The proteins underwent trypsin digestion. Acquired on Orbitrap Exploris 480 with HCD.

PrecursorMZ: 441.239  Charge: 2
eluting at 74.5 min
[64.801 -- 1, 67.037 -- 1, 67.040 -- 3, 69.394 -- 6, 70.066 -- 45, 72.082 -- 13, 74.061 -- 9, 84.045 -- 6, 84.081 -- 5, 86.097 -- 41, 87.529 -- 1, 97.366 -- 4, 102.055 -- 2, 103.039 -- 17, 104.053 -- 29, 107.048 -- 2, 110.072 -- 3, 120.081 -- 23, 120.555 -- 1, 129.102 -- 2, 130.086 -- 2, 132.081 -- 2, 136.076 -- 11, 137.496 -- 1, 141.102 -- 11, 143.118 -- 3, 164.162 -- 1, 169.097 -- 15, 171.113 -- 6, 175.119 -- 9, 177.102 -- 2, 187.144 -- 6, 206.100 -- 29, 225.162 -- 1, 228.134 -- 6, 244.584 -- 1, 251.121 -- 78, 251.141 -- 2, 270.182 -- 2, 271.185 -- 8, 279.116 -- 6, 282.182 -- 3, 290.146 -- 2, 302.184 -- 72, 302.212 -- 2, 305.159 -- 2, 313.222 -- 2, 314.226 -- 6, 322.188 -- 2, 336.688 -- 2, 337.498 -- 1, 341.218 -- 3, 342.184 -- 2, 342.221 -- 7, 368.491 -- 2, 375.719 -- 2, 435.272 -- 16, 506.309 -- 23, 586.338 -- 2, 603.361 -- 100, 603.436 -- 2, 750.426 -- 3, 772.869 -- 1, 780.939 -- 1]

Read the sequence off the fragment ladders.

Neutral precursor mass: 880.463 Da, from m/z 441.239 at charge 2+.

In the y series, reading runs from the C-terminus and begins at water plus a proton (19.018):
y1 175.119: +156.101 = R
y2 322.188: +147.069 = F
y3 435.272: +113.084 = L/I
y4 506.309: +71.037 = A
y5 603.361: +97.052 = P
y6 750.426: +147.065 = F
Last y ion to MH+: 131.04 = M

MFPALFR, calculated mass 880.463 Da, is the peptide that was matched. The mass differences alone cannot distinguish L from I.

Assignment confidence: high, 99%
Fragment assignments: 175.119 = y1, 322.188 = y2, 435.272 = y3, 506.309 = y4, 603.361 = y5, 302.184 = y5^2, 750.426 = y6, 375.719 = y6^2, 279.116 = b2, 305.159 = y2-NH3, 586.338 = y5-NH3, 251.121 = a2, 141.102 = internal-PA-CO, 169.097 = internal-PA, 282.182 = internal-PAL, 70.066 = immonium P, 86.097 = immonium L/I, 104.053 = immonium M, 120.081 = immonium F